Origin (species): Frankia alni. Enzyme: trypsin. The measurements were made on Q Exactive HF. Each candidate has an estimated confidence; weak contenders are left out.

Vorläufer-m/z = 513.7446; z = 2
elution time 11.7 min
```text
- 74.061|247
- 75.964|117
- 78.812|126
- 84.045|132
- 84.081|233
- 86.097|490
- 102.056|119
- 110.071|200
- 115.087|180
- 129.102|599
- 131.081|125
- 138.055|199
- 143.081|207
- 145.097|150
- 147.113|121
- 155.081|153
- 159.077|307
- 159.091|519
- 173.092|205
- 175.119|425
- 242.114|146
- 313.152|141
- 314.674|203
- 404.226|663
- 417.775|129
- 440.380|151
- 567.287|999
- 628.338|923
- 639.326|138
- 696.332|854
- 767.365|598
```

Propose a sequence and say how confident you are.
TGTAEYGATR (99%)

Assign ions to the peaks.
[(74.061, "a1"), (84.045, "E-H2O immonium"), (102.056, "E immonium"), (131.081, "a2"), (145.097, "int. TA-CO"), (155.081, "int. TA-H2O"), (159.077, "b2"), (173.092, "int. TA"), (175.119, "y1"), (242.114, "b3-H2O"), (313.152, "b4-H2O"), (404.226, "y4"), (567.287, "y5"), (696.332, "y6"), (767.365, "y7")]

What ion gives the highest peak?
Ion y5 is the peak at m/z 567.287: the last 5 residues (YGATR), charge 1+.